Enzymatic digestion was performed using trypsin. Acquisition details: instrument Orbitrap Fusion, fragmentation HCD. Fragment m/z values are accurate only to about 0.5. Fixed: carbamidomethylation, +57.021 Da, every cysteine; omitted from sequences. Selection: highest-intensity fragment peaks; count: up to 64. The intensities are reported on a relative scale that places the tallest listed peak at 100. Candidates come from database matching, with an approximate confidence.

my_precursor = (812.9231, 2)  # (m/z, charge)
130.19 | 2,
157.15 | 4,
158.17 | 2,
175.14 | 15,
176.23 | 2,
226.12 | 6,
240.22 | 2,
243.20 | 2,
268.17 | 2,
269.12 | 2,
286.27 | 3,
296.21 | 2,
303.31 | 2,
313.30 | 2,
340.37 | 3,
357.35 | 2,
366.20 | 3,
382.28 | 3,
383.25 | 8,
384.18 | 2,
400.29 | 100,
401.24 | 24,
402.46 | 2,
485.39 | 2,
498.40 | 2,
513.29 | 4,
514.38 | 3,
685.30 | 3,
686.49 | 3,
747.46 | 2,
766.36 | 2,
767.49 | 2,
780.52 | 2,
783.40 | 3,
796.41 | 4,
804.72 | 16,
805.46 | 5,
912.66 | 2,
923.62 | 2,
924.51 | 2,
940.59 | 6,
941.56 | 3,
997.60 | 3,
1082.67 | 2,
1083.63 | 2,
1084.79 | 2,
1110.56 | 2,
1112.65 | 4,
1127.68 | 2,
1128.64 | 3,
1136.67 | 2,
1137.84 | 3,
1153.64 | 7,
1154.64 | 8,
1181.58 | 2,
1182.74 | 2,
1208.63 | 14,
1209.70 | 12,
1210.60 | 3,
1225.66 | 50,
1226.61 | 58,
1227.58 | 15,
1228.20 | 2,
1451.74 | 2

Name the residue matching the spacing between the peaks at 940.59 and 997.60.
Observed 57.01, residue mass 57.02, matched to glycine (G).

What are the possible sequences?
RQVEQGLEGLDPQR 99%

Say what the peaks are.
400.29 is y3; 1225.66 is b11; 401.24 is y3 13C; 804.72 is parent-NH3++; 175.14 is y1; 1208.63 is b11-NH3; 1209.70 is b11-NH3 13C; 383.25 is y3-NH3; 940.59 is b8; 796.41 is y7-H2O; 513.29 is b4; 1112.65 is y10; 157.15 is y1-H2O; 382.28 is y3-H2O; 685.30 is y6; 941.56 is b8 13C; 783.40 is a7; 286.27 is y2-NH3; 366.20 is b3-H2O; 997.60 is b9; 1451.74 is y13-NH3; 1082.67 is a10; 485.39 is a4; 923.62 is b8-NH3; 268.17 is b2-NH3; 924.51 is b8-NH3 13C; 303.31 is y2

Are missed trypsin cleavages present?
1 missed, following R1.

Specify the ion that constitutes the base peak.
That's y3 at m/z 400.29, in other words the last 3 residues (PQR), charge 1+.